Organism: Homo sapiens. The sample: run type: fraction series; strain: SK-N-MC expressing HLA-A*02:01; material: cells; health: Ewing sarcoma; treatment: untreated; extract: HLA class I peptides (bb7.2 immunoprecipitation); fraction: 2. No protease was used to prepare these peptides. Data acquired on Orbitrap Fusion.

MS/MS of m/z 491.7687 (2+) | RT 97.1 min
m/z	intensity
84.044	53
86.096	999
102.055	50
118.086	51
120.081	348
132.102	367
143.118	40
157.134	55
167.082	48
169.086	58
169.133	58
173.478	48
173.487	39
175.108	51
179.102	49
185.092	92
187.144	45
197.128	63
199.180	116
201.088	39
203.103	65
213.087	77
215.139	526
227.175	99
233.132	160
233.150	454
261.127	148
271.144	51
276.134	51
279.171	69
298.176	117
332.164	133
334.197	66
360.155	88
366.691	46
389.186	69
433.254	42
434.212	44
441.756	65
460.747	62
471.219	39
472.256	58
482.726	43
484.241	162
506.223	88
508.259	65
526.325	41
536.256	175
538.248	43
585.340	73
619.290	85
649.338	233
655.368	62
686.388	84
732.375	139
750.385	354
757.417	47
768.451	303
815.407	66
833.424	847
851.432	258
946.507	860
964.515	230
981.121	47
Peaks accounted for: imm L/I at 86.096, imm F at 120.081, y1 at 132.102, internal TT-CO at 175.108, internal TT-H2O at 185.092, b2-CH4SO at 197.128, internal TT at 203.103, y2-H2O at 215.139, a2 at 233.132, y2 at 233.150, b2 at 261.127, internal AGF at 276.134, b3 at 332.164, y3 at 334.197, b4 at 389.186, b5-CH4SO at 472.256, a5 at 508.259, b5 at 536.256, b6-CH4SO at 585.340, b6 at 649.338, b7-CH4SO at 686.388, b7-H2O at 732.375, b7 at 750.385, b8-H2O at 833.424, b8 at 851.432
Matches:
1. M[Oxidation]LAGFITTL - secure
Calculated mass: 981.5205 Da
Error: +2.4 ppm
Bond coverage: 7 of 8
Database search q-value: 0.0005
Organism: Homo sapiens
Measured neutral mass: 981.523 Da
Order not shown by the fragments: M1-L2